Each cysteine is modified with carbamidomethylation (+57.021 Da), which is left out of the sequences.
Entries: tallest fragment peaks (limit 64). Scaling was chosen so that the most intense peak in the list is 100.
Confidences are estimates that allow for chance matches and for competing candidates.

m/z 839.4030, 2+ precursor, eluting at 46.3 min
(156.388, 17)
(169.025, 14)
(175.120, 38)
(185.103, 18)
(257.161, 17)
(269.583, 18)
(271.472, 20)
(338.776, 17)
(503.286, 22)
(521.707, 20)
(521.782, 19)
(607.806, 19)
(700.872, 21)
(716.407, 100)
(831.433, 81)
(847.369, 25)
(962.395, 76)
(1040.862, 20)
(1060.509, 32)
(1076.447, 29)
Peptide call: [+27.9949]-RFNTANDDNVTQVR
ID confidence: 80%
Other contenders: none
Matched peaks: 175.120 -> y1, 185.103 -> b1, 257.161 -> y2-NH3, 503.286 -> y4, 716.407 -> y6, 831.433 -> y7, 847.369 -> b7, 962.395 -> b8, 1060.509 -> y9, 1076.447 -> b9

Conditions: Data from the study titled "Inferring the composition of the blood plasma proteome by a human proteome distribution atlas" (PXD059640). The biological material was derived from Homo sapiens. Cleaved with trypsin. The peptide ions were fragmented by HCD; the mass spectrometer was Q Exactive.